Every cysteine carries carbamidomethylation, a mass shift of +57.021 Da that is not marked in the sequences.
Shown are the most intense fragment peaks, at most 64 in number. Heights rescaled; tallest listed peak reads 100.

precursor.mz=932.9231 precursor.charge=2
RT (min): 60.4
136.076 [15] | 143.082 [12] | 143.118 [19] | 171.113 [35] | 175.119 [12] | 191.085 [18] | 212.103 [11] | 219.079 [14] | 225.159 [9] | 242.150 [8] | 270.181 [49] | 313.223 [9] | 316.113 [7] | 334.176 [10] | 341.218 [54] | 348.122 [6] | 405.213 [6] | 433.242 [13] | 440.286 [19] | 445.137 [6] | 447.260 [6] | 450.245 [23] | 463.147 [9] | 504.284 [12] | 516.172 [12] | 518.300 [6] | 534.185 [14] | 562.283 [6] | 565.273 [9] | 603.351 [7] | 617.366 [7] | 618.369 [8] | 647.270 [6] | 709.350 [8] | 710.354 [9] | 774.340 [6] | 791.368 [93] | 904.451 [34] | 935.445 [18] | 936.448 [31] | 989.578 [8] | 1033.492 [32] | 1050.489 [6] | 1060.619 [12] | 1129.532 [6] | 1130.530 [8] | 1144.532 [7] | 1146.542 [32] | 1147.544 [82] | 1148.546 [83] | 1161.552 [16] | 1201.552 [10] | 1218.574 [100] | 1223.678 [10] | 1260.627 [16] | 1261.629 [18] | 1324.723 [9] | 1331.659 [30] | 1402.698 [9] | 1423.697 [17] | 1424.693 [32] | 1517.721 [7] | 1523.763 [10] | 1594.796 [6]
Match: unassigned

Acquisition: Sample details: organism: Metallosphaera javensis and Candidatus Micrarchaeota ARM-1; material: whole cells; treatment: co-culture with symbiont ARM-1. Proteolysis was carried out with trypsin. The peptide ions were fragmented by HCD; the mass spectrometer was Orbitrap Exploris 480.